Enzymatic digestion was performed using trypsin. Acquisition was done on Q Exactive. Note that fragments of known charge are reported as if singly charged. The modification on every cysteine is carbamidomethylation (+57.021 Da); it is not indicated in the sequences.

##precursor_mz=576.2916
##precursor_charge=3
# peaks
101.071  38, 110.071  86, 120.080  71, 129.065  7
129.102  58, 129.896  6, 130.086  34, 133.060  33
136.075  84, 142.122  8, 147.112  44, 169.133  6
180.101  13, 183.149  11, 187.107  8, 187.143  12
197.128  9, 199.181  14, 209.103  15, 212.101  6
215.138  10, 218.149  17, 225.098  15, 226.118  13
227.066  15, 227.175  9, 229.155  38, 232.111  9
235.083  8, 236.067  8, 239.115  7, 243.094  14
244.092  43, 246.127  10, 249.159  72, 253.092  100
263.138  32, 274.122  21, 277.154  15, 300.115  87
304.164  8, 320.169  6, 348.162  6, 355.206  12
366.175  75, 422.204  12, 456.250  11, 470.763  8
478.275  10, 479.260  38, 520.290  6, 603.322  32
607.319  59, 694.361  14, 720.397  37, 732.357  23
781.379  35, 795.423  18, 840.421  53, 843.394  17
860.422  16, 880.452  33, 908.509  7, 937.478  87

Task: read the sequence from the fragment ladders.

Given a precursor m/z of 576.2916 and a charge of 3+, the neutral mass equals 1725.853 Da.

Beginning at water plus a proton (19.018), read the y ions from the C-terminus:
y1 147.112: +128.094 = K
y2 218.149: +71.037 = A
y3 355.206: +137.057 = H
y4 456.250: +101.044 = T
y5 603.322: +147.072 = F
y6 732.357: +129.035 = E
y7 860.422: +128.065 = Q
Difference between MH+ and the last y ion: 866.44 = residues left unassigned

b-ion ladder, read starting at the N-terminus, from a single proton (1.007):
b2 253.092: +252.085 = tentatively D + H, order unknown
b3 366.175: +113.083 = L/I
b4 479.260: +113.085 = L/I
b5 607.319: +128.059 = Q
b6 720.397: +113.078 = L/I

b 720.397 plus y 860.422 differs from the neutral mass plus two protons by 147.05 = M(+15.99)

Result: (252.085 Da)LLQLM(ox)QEFTHAK, incomplete where a mass is shown. L = Leu or Ile.

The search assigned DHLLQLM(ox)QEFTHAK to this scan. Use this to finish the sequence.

Gap 252.085 -> DH (252.086)
The peptide's calculated mass is 1725.851 Da.

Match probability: 0.99
Fragment assignments: 101.071 (imm. Q), 110.071 (imm. H), 120.080 (imm. F), 129.102 (y1-H2O), 130.086 (y1-NH3), 147.112 (y1), 199.181 (internal-LL-CO), 209.103 (internal-HA), 218.149 (y2), 225.098 (a2), 227.175 (internal-LL), 235.083 (b2-H2O), 239.115 (internal-TH), 253.092 (b2), 304.164 (b5++), 348.162 (b3-H2O), 355.206 (y3), 366.175 (b3), 422.204 (y7-NH3++), 456.250 (y4), 479.260 (b4), 603.322 (y5), 607.319 (b5), 720.397 (b6), 732.357 (y6), 843.394 (y7-NH3), 860.422 (y7)